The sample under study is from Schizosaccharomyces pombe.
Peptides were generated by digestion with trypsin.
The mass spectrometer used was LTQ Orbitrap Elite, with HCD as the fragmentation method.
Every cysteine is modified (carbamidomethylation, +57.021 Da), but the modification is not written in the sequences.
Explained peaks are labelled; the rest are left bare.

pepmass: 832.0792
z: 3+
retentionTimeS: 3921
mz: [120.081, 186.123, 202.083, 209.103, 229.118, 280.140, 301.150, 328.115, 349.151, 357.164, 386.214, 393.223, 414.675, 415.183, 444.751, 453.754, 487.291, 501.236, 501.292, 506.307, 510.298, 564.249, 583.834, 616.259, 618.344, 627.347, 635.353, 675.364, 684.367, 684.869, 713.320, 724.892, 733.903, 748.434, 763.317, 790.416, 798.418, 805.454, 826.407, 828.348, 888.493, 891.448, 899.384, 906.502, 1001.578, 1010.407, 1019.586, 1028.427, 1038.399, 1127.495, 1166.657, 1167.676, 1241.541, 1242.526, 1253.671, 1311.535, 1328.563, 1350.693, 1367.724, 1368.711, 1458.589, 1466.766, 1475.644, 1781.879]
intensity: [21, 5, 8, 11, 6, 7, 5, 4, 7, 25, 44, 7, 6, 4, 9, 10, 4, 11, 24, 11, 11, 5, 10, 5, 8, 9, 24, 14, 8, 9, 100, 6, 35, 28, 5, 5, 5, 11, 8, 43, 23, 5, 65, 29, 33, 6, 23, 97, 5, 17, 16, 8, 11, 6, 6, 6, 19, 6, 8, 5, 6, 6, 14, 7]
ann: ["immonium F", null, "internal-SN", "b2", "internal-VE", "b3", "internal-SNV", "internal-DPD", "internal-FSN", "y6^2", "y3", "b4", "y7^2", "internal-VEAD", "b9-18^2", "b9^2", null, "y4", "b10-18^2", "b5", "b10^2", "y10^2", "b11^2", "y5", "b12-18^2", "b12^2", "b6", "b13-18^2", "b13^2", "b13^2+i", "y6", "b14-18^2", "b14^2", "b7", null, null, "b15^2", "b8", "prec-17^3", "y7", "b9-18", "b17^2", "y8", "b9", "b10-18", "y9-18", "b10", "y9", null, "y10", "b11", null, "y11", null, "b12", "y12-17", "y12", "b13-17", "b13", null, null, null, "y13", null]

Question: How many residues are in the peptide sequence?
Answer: 23 amino acid residues.

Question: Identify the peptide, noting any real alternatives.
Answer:
1) AHALLEIGTIFSNVEADPDDPNR - 0.99

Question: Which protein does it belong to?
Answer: Uncharacterized J domain-containing protein C4H3.01 (SPAC4H3.01, Q10209), residues 345 to 367.

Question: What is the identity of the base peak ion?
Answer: What appears at m/z 713.320 is y6, namely the last 6 residues (PDDPNR), charge 1+.

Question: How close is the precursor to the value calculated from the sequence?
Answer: By calculation the m/z is 832.0785, which means an error of +0.9 ppm.

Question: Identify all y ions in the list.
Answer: y3, y4, y5, y6, y7, y8, y9, y10, y11, y12 and y13.